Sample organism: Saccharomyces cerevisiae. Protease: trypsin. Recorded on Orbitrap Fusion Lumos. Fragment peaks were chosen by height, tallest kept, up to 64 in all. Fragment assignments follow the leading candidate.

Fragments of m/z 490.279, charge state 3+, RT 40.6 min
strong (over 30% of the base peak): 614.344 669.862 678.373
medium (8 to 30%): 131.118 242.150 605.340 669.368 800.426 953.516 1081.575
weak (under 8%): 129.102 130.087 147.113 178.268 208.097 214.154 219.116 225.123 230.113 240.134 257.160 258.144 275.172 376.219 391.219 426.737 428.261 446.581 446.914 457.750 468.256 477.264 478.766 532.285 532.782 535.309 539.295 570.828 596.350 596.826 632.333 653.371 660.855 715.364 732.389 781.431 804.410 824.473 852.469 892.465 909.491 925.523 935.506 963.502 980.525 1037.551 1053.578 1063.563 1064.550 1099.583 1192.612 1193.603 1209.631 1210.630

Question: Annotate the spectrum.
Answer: 147.113 y1 +K, 275.172 y2 +Q, 376.219 y3 +T, 632.333 y6 +GQA, 800.426 y8 +PA, 478.766 y9^2 +R, 535.309 y10^2 +I, 570.828 y11^2 +A, 614.344 y12^2 +S, 678.373 y13^2 +Q, 242.150 b2 +IQ, 129.102 y1-H2O, 130.087 y1-NH3, 257.160 y2-H2O, 258.144 y2-NH3, 605.340 y12-H2O^2, 669.368 y13-H2O^2, 669.862 y13-NH3^2, 225.123 b2-NH3, 214.154 a2, 230.113 int(TQ), 428.261 int(SAIR)

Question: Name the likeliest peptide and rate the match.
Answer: IQSAIRPAGQATQK
Confidence in the match: 0.99
Could also be: -

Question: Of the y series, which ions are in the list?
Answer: y1, y2, y3, y6, y8, y9, y10, y11, y12 and y13.

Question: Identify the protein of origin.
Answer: Large ribosomal subunit protein uL4A (RPL4A, P10664), residues 295 to 308 (other genes whose proteins hold it: 1).

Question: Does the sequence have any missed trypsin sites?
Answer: No site was missed.

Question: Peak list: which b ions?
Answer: b2.